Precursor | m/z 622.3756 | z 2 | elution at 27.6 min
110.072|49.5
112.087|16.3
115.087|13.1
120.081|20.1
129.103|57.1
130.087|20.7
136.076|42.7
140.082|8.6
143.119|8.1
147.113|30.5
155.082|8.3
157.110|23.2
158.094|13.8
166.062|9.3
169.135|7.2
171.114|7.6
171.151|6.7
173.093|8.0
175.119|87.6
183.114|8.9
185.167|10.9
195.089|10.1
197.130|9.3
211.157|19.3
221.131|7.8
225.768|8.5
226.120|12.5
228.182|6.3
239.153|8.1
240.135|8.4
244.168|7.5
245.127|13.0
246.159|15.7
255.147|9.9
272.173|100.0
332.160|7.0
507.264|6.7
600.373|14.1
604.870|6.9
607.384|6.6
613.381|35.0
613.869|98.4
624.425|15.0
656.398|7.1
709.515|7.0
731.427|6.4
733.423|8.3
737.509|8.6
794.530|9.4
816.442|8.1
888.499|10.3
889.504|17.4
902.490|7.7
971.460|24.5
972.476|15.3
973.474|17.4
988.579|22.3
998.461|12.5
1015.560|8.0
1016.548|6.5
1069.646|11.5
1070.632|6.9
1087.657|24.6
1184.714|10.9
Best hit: RVVGVLLGTSSR
Confidence: 99%
Other contenders: none close
Modifications: none
Chemical formula: C53H98N18O16
Monoisotopic mass: 1242.7408 Da
Mass error: -3.4 ppm
Intensity explained: 39%
Bond coverage: 8 of 11
Peak identities: 112.087 [imm R-NH3] | 157.110 [y1-H2O] | 158.094 [y1-NH3] | 175.119 [y1] | 228.182 [a2] | 239.153 [b2-NH3] | 245.127 [y2-NH3] | 332.160 [y3-NH3] | 507.264 [y5] | 613.381 [precursor-H2O²⁺] | 613.869 [precursor-NH3²⁺] | 624.425 [b6] | 709.515 [a7] | 733.423 [y7] | 737.509 [b7] | 794.530 [b8] | 889.504 [y9] | 988.579 [y10] | 1069.646 [b11] | 1070.632 [y11-NH3] | 1087.657 [y11]

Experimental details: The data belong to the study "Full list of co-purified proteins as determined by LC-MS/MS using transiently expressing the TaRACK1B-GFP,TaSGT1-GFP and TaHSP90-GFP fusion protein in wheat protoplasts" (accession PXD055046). The analysed material came from Triticum aestivum. Sample conditions: material: protoplasts; genotype: transient expression of TaSGT1-GFP; treatment: bait TaSGT1-GFP; time: 16 h after transfection; extract: immunoprecipitation eluate. Proteolysis: trypsin. Fragmentation method: HCD.